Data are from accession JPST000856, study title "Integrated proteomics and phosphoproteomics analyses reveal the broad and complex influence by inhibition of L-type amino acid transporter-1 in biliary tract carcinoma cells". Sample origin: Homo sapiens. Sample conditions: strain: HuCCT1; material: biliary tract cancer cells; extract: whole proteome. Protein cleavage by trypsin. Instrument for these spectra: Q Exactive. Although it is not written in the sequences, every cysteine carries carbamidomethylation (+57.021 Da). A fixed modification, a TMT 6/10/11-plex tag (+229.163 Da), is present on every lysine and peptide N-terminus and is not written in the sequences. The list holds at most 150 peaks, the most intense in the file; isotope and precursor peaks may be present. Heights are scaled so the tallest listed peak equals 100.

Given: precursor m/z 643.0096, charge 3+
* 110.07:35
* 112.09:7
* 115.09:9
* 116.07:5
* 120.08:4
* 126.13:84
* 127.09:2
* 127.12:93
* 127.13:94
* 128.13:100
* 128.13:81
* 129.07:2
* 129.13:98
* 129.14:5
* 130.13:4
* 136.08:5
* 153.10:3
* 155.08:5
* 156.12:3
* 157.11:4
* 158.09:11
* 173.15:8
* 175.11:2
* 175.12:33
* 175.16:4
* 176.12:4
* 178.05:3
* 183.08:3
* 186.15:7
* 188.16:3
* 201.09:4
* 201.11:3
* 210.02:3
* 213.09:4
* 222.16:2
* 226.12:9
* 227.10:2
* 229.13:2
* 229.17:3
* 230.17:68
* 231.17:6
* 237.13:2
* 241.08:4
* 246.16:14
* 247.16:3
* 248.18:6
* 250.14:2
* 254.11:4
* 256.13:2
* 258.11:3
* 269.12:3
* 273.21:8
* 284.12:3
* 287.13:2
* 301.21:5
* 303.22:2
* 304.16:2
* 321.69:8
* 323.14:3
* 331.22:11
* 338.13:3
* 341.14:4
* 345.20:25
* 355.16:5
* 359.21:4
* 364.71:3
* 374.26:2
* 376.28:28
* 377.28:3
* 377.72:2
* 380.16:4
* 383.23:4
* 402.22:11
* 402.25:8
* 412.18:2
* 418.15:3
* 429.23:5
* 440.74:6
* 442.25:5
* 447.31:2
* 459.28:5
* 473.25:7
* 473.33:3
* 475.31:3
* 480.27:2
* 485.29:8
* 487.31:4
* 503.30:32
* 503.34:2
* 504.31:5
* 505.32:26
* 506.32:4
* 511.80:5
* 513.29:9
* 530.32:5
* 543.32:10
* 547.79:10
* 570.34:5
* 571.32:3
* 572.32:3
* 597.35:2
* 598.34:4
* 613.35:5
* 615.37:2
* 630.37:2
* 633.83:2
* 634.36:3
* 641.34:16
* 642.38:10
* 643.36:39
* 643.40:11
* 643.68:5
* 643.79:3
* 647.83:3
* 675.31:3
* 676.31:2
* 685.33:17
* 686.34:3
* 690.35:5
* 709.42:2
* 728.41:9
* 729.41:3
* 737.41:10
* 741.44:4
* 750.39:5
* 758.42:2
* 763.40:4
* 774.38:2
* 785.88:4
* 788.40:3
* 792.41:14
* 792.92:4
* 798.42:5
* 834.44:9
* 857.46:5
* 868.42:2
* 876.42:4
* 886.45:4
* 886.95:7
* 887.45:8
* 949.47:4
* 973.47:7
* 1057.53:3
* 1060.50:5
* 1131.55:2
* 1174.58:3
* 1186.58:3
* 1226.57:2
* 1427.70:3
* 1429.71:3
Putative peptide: TATPQQ[Deamidated]AQ[Deamidated]EVHEK
ID confidence: very strong, 99%
Modified residues: deamidation on Q6 and deamidation on Q8
Molecular formula: C77[13C]8H137N19[15N]2O29
Matched intensity: 57%
Backbone bonds with an ion: 10 of 12
Species: Homo sapiens
Observed mass: 1926.007 Da
Interpreted peaks:
110.07: immonium H
126.13: reporter ion
127.12: reporter ion
127.13: reporter ion
128.13: reporter ion
128.13: reporter ion
129.13: reporter ion
129.14: reporter ion
130.13: reporter ion
230.17: intact tag
231.17: intact tag+i
303.22: a1
321.69: y3(2+)
331.22: b1
355.16: int PQQ[Deamidated]
374.26: a2
376.28: y1
377.28: y1+i
402.25: b2
475.31: a3
485.29: b3-H2O
487.31: y2-H2O
503.30: b3
504.31: b3+i
505.32: y2
506.32: y2+i
728.41: b5
729.41: b5+i
741.44: y4
857.46: b6
1057.53: b8
1186.58: b9